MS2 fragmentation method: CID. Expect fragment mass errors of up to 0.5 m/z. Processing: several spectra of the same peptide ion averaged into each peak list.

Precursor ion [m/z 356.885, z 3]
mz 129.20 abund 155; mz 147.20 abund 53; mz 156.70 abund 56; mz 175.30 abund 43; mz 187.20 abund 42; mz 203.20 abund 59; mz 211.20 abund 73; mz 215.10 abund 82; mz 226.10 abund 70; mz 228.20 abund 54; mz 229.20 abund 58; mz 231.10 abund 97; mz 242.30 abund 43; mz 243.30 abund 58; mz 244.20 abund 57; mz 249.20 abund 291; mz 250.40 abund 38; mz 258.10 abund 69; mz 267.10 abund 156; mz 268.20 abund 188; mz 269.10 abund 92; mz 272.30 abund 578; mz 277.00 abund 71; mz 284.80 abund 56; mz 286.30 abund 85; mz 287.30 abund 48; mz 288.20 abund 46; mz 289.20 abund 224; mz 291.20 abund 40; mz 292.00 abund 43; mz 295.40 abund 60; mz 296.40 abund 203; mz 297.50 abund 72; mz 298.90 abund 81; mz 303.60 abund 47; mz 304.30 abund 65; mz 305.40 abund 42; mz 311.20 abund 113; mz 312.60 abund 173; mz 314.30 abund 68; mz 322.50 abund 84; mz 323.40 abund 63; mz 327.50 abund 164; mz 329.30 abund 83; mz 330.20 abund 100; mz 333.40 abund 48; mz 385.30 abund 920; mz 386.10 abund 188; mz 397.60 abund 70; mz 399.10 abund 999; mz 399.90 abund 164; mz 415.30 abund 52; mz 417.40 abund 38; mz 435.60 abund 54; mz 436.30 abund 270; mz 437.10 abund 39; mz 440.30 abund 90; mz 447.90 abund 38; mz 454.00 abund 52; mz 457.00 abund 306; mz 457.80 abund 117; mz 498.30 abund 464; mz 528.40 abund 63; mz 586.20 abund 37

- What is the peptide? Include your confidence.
  GVDVSIILPR - 90%

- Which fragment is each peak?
  129.20 → a2
175.30 → y1
272.30 → y2
286.30 → b6^2
385.30 → y3
386.10 → y3 isotope
399.10 → b8^2 or y7^2
440.30 → b5-H2O
457.00 → y8^2
498.30 → y4

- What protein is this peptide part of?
  Cardiolipin synthase A (clsA, P0A6H8), residues 361 to 370.

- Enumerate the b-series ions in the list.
  b6.

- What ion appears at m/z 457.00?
  m/z 457.00 is identified as y8^2, representing the last 8 residues (DVSIILPR), charge 2+.